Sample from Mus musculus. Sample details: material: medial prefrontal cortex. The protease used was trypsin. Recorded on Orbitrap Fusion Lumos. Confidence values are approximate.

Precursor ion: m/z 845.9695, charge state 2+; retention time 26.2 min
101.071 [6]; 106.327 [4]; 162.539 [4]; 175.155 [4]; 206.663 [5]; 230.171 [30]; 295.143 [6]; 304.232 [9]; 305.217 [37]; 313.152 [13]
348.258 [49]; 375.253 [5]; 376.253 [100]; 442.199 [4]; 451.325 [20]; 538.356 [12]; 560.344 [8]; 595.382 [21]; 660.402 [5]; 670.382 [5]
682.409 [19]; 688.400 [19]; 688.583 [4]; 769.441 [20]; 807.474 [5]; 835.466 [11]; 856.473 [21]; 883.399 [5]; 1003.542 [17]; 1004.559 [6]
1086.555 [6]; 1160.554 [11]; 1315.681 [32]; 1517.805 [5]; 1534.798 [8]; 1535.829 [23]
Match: [TMTpro]-APSQFSSSGSK[TMTpro] (prob. 0.99)
Modifications: a TMTpro tag on the N-terminus and a TMTpro tag on K11; Molecular formula: C61[13C]14H121N15[15N]4O24; Calculated mass: 1689.9183 Da; Mass error: +3.6 ppm; Share of listed intensity explained: 76%; Precursor neutral mass: 1689.924 Da; Residues whose order the peaks leave open: P2-S3
Assignments:
101.071 [6] (imm(Q)); 106.327 [4] (none); 162.539 [4] (none); 175.155 [4] (none); 206.663 [5] (none); 230.171 [30] (none); 295.143 [6] (int PSQ-H2O); 304.232 [9] (none); 305.217 [37] (tag ion); 313.152 [13] (int PSQ)
348.258 [49] (a1); 375.253 [5] (none); 376.253 [100] (b1); 442.199 [4] (none); 451.325 [20] (y1); 538.356 [12] (y2); 560.344 [8] (b3); 595.382 [21] (y3); 660.402 [5] (a4); 670.382 [5] (b4-H2O)
682.409 [19] (y4); 688.400 [19] (b4); 688.583 [4] (none); 769.441 [20] (y5); 807.474 [5] (a5); 835.466 [11] (b5); 856.473 [21] (y6); 883.399 [5] (none); 1003.542 [17] (y7); 1004.559 [6] (none)
1086.555 [6] (none); 1160.554 [11] (none); 1315.681 [32] (y10); 1517.805 [5] (none); 1534.798 [8] (none); 1535.829 [23] (none)